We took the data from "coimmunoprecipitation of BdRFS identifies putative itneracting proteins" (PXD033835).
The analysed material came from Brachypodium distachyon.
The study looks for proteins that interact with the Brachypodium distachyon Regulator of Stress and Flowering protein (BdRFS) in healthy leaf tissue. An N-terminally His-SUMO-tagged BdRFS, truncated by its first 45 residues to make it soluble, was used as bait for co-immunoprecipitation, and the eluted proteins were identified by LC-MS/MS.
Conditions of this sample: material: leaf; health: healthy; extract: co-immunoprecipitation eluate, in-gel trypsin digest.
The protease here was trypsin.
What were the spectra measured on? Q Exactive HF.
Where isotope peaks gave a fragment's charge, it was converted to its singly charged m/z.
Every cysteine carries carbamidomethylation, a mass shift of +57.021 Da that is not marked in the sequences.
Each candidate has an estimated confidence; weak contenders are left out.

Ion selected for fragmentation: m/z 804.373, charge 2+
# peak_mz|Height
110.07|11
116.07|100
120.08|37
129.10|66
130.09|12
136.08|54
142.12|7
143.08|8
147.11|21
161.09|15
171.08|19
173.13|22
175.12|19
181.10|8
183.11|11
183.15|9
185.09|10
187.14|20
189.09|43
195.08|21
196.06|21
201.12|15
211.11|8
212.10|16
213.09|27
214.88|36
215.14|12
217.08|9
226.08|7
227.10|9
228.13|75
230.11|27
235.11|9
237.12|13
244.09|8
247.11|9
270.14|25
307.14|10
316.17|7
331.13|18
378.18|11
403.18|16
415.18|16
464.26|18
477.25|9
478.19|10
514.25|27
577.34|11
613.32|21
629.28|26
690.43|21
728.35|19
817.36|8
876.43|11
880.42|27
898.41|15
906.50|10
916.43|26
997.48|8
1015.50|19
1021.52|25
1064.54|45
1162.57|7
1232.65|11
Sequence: STVDPSTEVVFSENP
Match probability: 99%
Close rivals: nothing close
Modifications: none
Elemental formula: C69H106N16O28
Intensity explained: 39%
Backbone bonds with an ion: 8 of 14
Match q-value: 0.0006
Protein match: Beta-glucosidase (LOC100822901, I1GNA2)
Protein positions: 474-488
Taxon: Brachypodium distachyon
Precursor neutral mass: 1606.731 Da
Peptide ends: one end was not made by the enzyme
Peak assignments: 116.07 -> y1; 120.08 -> immonium F; 161.09 -> a2; 171.08 -> b2-H2O; 189.09 -> b2; 212.10 -> y2-H2O; 213.09 -> y2-NH3; 230.11 -> y2; 270.14 -> b3-H2O; 331.13 -> internal SEN; 403.18 -> b4; 415.18 -> internal PSTE; 478.19 -> internal FSEN; 514.25 -> internal PSTEV; 613.32 -> internal PSTEVV; 817.36 -> b8; 898.41 -> b9-H2O; 916.43 -> b9; 997.48 -> b10-H2O; 1015.50 -> b10; 1162.57 -> b11